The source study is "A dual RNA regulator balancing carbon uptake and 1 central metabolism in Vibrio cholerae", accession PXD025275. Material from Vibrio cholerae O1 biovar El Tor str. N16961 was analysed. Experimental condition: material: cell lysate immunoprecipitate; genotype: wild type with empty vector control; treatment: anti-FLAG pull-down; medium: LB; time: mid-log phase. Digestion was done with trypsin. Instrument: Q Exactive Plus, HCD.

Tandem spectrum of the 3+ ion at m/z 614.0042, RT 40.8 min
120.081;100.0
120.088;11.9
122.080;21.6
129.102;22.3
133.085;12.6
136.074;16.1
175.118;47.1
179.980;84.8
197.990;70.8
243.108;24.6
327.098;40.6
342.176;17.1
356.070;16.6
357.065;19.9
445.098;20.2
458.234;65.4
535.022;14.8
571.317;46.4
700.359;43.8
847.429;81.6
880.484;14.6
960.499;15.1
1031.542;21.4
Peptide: NQVIASPVALFEIPADR
Posterior probability: 99%
Alternative assignments: none
Intensity explained: 56%
Bonds covered: 9 of 16
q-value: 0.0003
Organism: Vibrio cholerae
Fragment assignments: 120.081 Imm-F, 175.118 y1, 243.108 b2, 342.176 b3, 458.234 y4, 571.317 y5, 700.359 y6, 847.429 y7, 880.484 b9, 1031.542 y9